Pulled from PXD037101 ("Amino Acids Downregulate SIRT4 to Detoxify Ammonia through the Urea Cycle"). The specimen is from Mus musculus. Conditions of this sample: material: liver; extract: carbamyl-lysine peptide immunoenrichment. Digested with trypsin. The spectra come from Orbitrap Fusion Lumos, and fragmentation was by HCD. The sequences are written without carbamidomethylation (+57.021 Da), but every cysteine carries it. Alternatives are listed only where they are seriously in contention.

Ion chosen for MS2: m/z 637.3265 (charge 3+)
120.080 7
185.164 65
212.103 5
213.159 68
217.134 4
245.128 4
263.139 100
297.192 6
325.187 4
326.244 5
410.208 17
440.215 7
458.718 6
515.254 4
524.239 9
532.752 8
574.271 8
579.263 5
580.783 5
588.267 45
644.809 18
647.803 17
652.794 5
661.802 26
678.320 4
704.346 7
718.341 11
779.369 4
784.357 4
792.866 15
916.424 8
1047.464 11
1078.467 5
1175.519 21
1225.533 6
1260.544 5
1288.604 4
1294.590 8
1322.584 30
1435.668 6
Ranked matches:
  LVLPGGIDTHTHMQFPF, probability 0.90
Chemical formula: C89H132N22O23S | Theoretical neutral mass: 1908.9556 Da | Intensity explained: 51% | Backbone bonds with an ion: 5 of 16 | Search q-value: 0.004 | Protein match: Dihydropyrimidinase (Dpys, Q9EQF5) | Location: 58-74 | Organism: Mus musculus | Precursor neutral mass: 1908.958 Da | Residues the ladder does not order: L1-V2, P4-I7, D8-Q14, P16-F17
Assignments: imm F = 120.080, a2 = 185.164, int(PGG) = 212.103, b2 = 213.159, y2-H2O = 245.128, y2 = 263.139, int(LPGG) = 325.187, b3 = 326.244, y3 = 410.208, int(PGGID) = 440.215, y14-NH3^2 = 784.357, y14^2 = 792.866, y10 = 1260.544